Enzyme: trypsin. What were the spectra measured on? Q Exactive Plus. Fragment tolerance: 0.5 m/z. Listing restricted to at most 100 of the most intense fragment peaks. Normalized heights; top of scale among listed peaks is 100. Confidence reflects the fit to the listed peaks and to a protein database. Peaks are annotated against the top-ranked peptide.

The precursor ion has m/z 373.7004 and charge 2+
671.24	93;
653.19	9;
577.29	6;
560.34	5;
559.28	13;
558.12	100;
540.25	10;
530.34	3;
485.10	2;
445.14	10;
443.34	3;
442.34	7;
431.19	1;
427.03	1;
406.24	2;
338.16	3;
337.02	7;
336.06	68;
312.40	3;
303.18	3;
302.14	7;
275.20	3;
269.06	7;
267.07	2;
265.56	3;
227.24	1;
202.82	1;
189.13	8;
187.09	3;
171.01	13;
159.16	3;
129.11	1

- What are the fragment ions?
  189.13 → y(2) +LG
302.14 → y(3) +L
187.09 → b(2) +SV
445.14 → b(4) +EE
558.12 → b(5) +L
671.24 → b(6) +L
171.01 → y(2)-H2O
540.25 → b(5)-H2O
653.19 → b(6)-H2O
159.16 → a(2)
559.28 → b(5) isotope

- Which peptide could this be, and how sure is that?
  SVEELLG, probability 99%

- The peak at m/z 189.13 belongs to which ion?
  Identity of m/z 189.13: y(2) - the last 2 residues (LG), charge 1+.

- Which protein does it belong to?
  Small ribosomal subunit protein uS5 (rpsE, P21467), residues 160 to 166.